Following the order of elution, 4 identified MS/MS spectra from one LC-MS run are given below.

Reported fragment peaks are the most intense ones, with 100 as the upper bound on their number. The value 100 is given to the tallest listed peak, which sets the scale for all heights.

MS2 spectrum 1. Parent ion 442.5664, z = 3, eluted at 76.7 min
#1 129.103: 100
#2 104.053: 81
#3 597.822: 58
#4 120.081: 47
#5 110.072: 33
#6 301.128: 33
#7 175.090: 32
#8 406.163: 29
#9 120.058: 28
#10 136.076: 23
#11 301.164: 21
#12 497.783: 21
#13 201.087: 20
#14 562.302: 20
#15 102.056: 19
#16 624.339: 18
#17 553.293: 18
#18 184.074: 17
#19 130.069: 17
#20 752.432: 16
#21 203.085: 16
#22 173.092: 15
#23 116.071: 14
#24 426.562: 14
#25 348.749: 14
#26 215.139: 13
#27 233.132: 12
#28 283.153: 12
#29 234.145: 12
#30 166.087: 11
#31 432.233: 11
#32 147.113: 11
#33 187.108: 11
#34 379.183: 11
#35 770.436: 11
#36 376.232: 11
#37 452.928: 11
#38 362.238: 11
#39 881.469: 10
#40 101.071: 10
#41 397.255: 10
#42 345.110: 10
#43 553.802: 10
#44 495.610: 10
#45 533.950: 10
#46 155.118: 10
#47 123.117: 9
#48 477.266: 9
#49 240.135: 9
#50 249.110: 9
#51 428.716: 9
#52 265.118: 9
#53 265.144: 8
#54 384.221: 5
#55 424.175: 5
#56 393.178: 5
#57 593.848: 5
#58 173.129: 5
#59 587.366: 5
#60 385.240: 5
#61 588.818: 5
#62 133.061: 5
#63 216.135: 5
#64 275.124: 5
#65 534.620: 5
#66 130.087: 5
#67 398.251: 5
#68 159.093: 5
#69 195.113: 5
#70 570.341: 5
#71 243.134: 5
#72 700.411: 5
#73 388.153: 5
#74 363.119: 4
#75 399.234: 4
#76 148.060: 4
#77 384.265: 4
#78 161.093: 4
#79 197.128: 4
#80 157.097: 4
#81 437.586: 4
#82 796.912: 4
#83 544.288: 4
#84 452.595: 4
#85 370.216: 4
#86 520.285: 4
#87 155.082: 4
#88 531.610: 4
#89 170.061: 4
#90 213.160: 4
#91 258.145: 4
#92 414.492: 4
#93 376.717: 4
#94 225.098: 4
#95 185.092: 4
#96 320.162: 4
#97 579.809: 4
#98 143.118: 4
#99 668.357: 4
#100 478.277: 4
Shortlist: {"MAEIEKFDKSK": "99%"}
Elemental formula: C58H96N14O19S
Calculated mass: 1324.6697 Da
Share of listed intensity explained: 43%
Bonds covered: 10 of 10
Assigned peaks: 147.113 = y1; 234.145 = y2; 362.238 = y3; 477.266 = y4; 624.339 = y5; 752.432 = y6; 376.717 = y6++; 881.469 = y7; 497.783 = y8++; 562.302 = y9++; 597.822 = y10++; 203.085 = b2; 129.103 = y1-H2O; 130.087 = y1-NH3; 216.135 = y2-H2O; 432.233 = y7-H2O++; 553.293 = y9-H2O++; 588.818 = y10-H2O++; 175.090 = a2; 102.056 = imm(E); 104.053 = imm(M); 120.081 = imm(F)

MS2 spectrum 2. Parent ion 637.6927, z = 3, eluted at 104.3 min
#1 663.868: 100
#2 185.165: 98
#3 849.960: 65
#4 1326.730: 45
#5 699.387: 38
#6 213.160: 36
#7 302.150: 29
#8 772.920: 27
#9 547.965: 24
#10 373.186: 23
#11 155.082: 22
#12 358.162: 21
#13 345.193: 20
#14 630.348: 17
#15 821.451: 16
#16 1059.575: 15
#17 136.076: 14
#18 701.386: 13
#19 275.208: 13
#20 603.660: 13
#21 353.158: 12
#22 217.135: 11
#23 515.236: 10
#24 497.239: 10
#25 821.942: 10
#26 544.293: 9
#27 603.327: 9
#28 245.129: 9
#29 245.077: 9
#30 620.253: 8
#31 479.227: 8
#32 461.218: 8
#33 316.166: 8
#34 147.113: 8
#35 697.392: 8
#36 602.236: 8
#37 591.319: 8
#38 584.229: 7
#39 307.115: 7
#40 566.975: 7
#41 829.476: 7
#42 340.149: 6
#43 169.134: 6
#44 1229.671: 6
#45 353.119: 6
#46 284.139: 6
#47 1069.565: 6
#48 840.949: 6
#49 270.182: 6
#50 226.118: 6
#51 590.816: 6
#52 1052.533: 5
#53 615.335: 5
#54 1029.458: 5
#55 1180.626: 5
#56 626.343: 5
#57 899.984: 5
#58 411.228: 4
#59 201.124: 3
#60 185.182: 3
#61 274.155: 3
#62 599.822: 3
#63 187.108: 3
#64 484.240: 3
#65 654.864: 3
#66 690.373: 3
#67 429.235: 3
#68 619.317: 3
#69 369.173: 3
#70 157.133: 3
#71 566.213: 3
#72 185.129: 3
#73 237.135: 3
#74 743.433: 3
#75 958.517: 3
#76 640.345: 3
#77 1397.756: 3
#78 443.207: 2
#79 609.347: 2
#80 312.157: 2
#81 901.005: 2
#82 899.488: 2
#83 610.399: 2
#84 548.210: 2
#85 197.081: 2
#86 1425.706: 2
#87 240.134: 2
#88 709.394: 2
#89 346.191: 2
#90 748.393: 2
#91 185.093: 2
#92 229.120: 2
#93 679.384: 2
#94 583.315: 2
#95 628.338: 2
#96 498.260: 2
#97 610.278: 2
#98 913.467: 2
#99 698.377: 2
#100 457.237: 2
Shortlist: {"LVGPFAPGITEKAPEEKK": "99%"}
Elemental formula: C88H143N21O26
Calculated mass: 1910.0513 Da
Share of listed intensity explained: 66%
Bonds covered: 14 of 17
Assigned peaks: 147.113 = y1; 275.208 = y2; 630.348 = y5; 701.386 = y6; 829.476 = y7; 958.517 = y8; 1059.575 = y9; 1229.671 = y11; 615.335 = y11++; 1326.730 = y12; 663.868 = y12++; 1397.756 = y13; 699.387 = y13++; 772.920 = y14++; 821.451 = y15++; 547.965 = y15+++; 849.960 = y16++; 566.975 = y16+++; 899.488 = y17++; 213.160 = b2; 270.182 = b3; 654.864 = y12-H2O++; 690.373 = y13-H2O++; 840.949 = y16-H2O++; 185.165 = a2; 155.082 = GP internal; 217.135 = PF-CO internal; 226.118 = APG internal; 245.129 = PF internal; 302.150 = GPF internal; 316.166 = PFA internal; 373.186 = GPFA internal; 484.240 = PEEK internal; 498.260 = PGITE internal; 899.984 = y17++ isotope

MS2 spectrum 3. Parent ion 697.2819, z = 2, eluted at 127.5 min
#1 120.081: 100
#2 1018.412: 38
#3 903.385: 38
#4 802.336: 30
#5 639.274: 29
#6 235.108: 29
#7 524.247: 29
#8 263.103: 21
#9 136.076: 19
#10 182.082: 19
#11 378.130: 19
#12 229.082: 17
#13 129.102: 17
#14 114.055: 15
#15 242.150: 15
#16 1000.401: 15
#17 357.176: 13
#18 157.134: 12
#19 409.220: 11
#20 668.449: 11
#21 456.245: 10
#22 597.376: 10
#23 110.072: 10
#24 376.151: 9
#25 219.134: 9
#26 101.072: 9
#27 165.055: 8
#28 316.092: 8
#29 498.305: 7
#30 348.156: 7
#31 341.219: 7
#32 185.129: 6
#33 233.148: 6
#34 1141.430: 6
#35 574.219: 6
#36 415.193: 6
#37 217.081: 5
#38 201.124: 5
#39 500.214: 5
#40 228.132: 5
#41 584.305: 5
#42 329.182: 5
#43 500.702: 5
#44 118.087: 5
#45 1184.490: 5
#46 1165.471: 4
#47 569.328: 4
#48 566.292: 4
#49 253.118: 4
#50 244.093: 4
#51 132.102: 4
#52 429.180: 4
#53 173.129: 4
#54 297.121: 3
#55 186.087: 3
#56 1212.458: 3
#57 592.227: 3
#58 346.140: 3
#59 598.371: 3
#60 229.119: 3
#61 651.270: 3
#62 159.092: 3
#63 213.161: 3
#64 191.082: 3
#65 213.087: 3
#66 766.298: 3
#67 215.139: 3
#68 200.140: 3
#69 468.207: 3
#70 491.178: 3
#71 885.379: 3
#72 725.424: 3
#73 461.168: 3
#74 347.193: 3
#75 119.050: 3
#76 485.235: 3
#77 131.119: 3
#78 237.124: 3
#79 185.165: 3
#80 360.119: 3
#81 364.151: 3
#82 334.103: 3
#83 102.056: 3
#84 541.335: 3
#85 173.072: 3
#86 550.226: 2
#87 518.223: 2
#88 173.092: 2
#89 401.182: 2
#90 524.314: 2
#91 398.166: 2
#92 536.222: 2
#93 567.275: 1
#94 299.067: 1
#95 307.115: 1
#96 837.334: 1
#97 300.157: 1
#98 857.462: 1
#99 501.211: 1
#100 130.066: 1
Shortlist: {"(ac)-ADFDTYDDRAY": "99%"}
Elemental formula: C61H80N14O24
Calculated mass: 1392.5470 Da
Share of listed intensity explained: 60%
Bonds covered: 10 of 10
Assigned peaks: 182.082 = y1; 253.118 = y2; 409.220 = y3; 524.247 = y4; 639.274 = y5; 802.336 = y6; 903.385 = y7; 1018.412 = y8; 1165.471 = y9; 114.055 = b1; 229.082 = b2; 376.151 = b3; 491.178 = b4; 592.227 = b5; 235.108 = y2-H2O; 885.379 = y7-H2O; 1000.401 = y8-H2O; 500.702 = y8-H2O++; 574.219 = b5-H2O; 348.156 = a3; 217.081 = DT internal; 263.103 = DF internal; 346.140 = FDT-H2O internal; 364.151 = FDT internal; 378.130 = DFD internal; 550.226 = YDDR internal; 120.081 = imm(F); 136.076 = imm(Y)

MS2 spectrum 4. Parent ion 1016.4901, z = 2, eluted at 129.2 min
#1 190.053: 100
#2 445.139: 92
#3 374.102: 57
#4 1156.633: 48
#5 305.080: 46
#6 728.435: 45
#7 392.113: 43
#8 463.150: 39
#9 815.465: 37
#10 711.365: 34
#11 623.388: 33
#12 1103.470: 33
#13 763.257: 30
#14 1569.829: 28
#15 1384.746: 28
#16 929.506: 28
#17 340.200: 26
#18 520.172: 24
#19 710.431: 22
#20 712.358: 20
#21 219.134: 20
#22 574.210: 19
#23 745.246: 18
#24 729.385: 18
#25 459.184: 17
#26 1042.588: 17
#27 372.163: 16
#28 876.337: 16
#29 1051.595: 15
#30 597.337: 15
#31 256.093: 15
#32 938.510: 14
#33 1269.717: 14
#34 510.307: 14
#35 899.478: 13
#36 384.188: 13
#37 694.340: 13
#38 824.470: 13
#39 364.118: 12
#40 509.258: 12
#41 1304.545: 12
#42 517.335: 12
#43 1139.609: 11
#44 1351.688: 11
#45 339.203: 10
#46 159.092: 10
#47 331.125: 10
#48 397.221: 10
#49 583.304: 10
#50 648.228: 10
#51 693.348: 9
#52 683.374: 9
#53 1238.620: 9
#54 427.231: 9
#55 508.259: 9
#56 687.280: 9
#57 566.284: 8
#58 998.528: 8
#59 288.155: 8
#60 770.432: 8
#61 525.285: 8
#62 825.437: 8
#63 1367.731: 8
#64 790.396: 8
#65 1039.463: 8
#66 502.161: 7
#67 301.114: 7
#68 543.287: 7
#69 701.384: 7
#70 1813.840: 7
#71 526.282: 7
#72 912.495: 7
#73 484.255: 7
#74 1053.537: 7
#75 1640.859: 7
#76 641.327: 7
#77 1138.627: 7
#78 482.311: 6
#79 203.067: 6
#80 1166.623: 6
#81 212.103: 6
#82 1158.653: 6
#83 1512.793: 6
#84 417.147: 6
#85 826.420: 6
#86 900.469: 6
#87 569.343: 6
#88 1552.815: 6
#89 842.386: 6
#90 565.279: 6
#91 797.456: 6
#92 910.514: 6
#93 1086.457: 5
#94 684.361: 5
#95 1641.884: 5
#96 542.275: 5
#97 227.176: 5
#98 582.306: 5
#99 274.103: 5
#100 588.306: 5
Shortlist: {"(ac)-M(ox)DSAGQDINLNSPNKGLLS": "99%"}
Elemental formula: C83H138N24O33S
Calculated mass: 2030.9579 Da
Share of listed intensity explained: 65%
Bonds covered: 14 of 18
Assigned peaks: 219.134 = y2; 517.335 = y5; 728.435 = y7; 815.465 = y8; 929.506 = y9; 1042.588 = y10; 1156.633 = y11; 1269.717 = y12; 1384.746 = y13; 1512.793 = y14; 1569.829 = y15; 1640.859 = y16; 190.053 = b1; 305.080 = b2; 392.113 = b3; 463.150 = b4; 520.172 = b5; 648.228 = b6; 763.257 = b7; 876.337 = b8; 1103.470 = b10; 1304.545 = b12; 1813.840 = b17; 797.456 = y8-H2O; 1138.627 = y11-H2O; 1139.609 = y11-NH3; 684.361 = y13-NH3++; 374.102 = b3-H2O; 445.139 = b4-H2O; 502.161 = b5-H2O; 745.246 = b7-H2O; 1039.463 = b10-CH4SO; 364.118 = a3; 203.067 = DS internal; 212.103 = PN internal; 227.176 = LL internal; 256.093 = DSA-H2O internal; 274.103 = DSA internal; 301.114 = GQD internal; 331.125 = DSAG internal; 340.200 = PNK internal; 397.221 = PNKG internal; 427.231 = SPNK internal; 510.307 = PNKGL internal; 623.388 = PNKGLL internal

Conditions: Biological source: Homo sapiens. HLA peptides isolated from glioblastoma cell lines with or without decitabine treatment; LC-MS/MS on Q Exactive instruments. Sample details: material: glioblastoma cell line cells. The peptide ions were fragmented by HCD.